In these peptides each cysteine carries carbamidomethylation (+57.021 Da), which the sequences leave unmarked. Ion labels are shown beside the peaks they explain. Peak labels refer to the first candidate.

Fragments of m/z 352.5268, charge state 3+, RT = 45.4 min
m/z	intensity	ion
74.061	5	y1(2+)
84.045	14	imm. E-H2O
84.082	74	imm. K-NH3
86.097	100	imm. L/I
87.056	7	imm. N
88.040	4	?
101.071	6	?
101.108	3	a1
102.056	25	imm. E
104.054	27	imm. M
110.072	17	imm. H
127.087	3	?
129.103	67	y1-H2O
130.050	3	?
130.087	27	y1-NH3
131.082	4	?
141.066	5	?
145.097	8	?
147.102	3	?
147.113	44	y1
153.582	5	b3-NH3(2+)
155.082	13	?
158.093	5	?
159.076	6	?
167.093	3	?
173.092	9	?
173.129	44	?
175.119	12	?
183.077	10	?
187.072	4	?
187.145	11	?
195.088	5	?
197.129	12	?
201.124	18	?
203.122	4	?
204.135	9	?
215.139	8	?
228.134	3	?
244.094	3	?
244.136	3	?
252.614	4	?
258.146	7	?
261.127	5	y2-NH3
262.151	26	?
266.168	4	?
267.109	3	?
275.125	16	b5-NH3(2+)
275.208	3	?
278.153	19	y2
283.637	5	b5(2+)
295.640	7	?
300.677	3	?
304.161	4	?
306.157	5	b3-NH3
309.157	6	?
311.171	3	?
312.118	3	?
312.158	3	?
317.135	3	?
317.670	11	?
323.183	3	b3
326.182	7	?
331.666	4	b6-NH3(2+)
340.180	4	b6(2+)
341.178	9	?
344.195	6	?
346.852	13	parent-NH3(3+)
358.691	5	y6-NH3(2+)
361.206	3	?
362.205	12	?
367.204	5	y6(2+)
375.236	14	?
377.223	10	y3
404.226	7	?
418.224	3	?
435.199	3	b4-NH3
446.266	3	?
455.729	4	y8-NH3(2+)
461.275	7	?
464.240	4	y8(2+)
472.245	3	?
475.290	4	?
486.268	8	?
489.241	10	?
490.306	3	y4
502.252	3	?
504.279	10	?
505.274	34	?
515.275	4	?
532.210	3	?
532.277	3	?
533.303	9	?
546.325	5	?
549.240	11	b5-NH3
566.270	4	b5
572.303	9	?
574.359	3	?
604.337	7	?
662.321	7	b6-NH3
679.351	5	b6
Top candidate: KGHENIVMK (almost certain)
PTMs: none
Monoisotopic mass: 1054.5593 Da
Error: -0.7 ppm
Explained intensity: 53%
Backbone bonds with an ion: 6 of 8
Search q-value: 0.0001

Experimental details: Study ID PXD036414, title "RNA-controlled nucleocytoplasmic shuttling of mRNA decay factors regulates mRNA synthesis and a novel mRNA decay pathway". The specimen is from Saccharomyces cerevisiae. Digest: trypsin. These are HCD spectra acquired on Q Exactive.